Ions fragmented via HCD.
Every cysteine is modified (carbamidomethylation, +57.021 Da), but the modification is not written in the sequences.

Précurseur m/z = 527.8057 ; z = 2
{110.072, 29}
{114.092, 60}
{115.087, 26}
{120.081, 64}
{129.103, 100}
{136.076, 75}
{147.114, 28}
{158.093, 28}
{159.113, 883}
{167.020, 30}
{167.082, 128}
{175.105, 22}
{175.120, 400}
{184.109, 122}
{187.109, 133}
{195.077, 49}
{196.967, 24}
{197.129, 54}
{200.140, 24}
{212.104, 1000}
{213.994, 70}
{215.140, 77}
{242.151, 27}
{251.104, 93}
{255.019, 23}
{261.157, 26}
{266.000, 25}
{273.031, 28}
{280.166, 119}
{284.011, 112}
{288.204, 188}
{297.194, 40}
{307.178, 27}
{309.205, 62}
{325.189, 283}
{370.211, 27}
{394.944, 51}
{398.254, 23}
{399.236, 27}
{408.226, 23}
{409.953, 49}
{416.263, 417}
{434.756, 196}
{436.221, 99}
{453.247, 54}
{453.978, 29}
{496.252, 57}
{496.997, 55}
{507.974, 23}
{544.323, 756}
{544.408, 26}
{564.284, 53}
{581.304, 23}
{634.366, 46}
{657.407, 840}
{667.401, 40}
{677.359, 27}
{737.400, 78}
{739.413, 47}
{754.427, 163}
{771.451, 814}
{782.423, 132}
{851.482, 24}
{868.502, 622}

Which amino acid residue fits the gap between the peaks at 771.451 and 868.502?
The separation is 97.051, consistent with proline (P) at residue mass 97.053.

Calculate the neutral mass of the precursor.
Evaluating 2 × (m/z − 1.00728) gives 1053.597 Da.

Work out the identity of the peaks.
175.12 (y1) | 288.20 (y2) | 416.26 (y3) | 544.32 (y4) | 657.41 (y5) | 771.45 (y6) | 868.50 (y7) | 434.76 (y7++) | 187.11 (b2) | 158.09 (y1-NH3) | 398.25 (y3-H2O) | 399.24 (y3-NH3) | 754.43 (y6-NH3) | 851.48 (y7-NH3) | 159.11 (a2) | 184.11 (internal PN-CO) | 197.13 (internal VP) | 212.10 (internal PN) | 242.15 (internal IQ) | 325.19 (internal PNI) | 370.21 (internal IQQ) | 453.25 (internal PNIQ) | 581.30 (internal PNIQQ)

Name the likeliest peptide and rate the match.
SVPNIQQIR, 0.99

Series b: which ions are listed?
b2.

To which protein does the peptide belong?
WD repeat and coiled-coil-containing protein (WDCP, Q9H6R7), residues 373 to 381.